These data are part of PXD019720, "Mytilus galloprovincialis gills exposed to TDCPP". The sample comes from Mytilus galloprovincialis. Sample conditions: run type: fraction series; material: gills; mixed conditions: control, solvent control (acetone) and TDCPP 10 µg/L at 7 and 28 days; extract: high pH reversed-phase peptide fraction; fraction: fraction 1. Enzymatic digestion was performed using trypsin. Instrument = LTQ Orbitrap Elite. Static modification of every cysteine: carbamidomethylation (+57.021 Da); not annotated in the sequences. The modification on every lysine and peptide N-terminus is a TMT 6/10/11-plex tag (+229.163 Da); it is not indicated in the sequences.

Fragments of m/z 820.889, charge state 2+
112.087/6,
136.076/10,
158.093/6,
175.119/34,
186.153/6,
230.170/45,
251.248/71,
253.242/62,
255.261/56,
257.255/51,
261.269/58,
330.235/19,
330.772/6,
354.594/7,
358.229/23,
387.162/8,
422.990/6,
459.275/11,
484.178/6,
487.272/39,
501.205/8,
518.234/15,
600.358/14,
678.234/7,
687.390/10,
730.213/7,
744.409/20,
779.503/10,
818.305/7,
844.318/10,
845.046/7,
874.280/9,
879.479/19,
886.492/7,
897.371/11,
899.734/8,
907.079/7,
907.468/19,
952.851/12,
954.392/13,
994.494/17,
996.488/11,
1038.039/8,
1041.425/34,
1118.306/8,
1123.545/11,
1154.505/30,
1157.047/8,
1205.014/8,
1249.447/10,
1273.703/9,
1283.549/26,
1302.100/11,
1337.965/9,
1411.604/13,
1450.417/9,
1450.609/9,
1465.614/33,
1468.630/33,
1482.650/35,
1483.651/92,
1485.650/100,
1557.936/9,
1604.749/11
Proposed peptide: QELSGYSENNDR - 0.99
Explained intensity: 35% | Source protein: Protein phosphatase 1 regulatory subunit 32 (MGAL_10B083336, A0A8B6DUH0) | Protein positions: 348-359 | Protein's organism: Mytilus galloprovincialis | Measured neutral mass: 1639.763 Da | Residues the ladder does not order: N9-D11
Explained peaks: 112.087: immonium R-17; 136.076: immonium Y; 158.093: y1-17; 175.119: y1; 230.170: tag ion; 330.235: a1; 358.229: b1; 387.162: y3-17; 459.275: a2; 487.272: b2; 501.205: y4-17; 518.234: y4; 600.358: b3; 687.390: b4; 744.409: b5; 879.479: a6; 897.371: y7; 907.468: b6; 954.392: y8; 994.494: b7; 1041.425: y9; 1123.545: b8; 1154.505: y10; 1283.549: y11